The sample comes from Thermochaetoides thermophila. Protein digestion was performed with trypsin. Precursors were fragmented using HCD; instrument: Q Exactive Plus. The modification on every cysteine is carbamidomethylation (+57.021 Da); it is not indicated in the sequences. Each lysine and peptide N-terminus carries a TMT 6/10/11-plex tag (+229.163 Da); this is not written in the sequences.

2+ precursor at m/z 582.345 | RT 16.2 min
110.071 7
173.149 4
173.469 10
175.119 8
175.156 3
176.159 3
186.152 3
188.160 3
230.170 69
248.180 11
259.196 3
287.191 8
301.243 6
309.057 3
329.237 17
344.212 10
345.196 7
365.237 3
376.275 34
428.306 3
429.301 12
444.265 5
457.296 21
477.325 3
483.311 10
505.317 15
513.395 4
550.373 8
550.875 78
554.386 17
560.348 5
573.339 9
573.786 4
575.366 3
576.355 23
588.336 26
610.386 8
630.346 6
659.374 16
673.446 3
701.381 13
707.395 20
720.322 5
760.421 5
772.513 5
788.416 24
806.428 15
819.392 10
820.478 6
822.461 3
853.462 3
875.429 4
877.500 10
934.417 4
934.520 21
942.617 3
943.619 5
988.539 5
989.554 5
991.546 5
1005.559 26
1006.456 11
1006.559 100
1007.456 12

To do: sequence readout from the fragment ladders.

The neutral mass calculated from the precursor m/z 582.345 and charge 2+ is 1162.675 Da.

y ladder as read from the C-terminus, with water plus a proton (19.018) as the base:
y1 376.275: +357.257 = K(+229.16)
y2 505.317: +129.042 = E
y3 576.355: +71.038 = A
y4 707.395: +131.040 = M
y5 820.478: +113.083 = L/I
y6 877.500: +57.022 = G
From the end of the y ladder to the whole peptide (MH+): 286.18 = G with the terminal +229.16

b series, read from the N-terminus, beginning at a proton (1.007):
b1 287.191: +286.184 = G with the terminal +229.16
b2 344.212: +57.021 = G
b3 457.296: +113.084 = L/I
b4 588.336: +131.040 = M
b5 659.374: +71.038 = A
b6 788.416: +129.042 = E
From the end of the b ladder to the whole peptide (MH+, less water): 357.26 = K(+229.16)

The match is GGLMAEK (calculated mass 1162.679 Da). These steps cannot tell L from I.

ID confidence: 99%
What each peak is:
intact tag 230.170
y1 376.275
b4 588.336
b6 788.416
y3 576.355
b3 457.296
y4 707.395
b5 659.374
y2 505.317
a3 429.301
y6 877.500
b2 344.212
precursor-H2O++ 573.339
b1 287.191
y4-H2O++ 345.196
y5 820.478
a6 760.421
a1 259.196